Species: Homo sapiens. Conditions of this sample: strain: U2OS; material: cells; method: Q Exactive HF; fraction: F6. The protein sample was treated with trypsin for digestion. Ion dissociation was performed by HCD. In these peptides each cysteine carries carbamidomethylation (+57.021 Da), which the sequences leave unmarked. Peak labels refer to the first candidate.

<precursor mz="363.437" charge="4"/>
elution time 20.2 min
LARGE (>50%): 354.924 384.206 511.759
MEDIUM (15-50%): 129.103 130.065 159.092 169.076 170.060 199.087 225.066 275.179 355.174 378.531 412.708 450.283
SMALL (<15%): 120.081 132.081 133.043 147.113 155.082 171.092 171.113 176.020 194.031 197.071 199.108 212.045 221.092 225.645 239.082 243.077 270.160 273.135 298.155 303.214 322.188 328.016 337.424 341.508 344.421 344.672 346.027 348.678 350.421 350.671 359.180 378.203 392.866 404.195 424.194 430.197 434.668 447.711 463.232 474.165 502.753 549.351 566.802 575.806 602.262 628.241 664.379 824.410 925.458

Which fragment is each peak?
120.081: imm(F)
129.103: y1-H2O
133.043: imm(C(cam))
147.113: y1
159.092: imm(W)
171.113: internal PT-CO
199.108: internal PT
225.645: y3++
273.135: a2
275.179: y4++
303.214: y2
341.508: y8+++
359.180: precursor-NH3++++
384.206: y9+++
404.195: y6-NH3++
412.708: y6++
450.283: y3
463.232: y7++
474.165: internal PTCD
502.753: y8-H2O++
511.759: y8++
549.351: y4
566.802: y9-H2O++
575.806: y9++
664.379: y5
824.410: y6
925.458: y7

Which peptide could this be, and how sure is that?
1. NWKPTCDVFRK (very high)

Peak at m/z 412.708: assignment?
m/z 412.708, ion y6++, the last 6 residues (CDVFRK), charge 2+.

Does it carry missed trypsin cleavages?
1 left uncut: after R10.

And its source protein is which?
Protein SIX6OS1 (SIX6OS1, Q8N1H7), residues 78 to 88.

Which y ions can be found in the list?
y1, y2, y3, y4, y5, y6, y7, y8 and y9.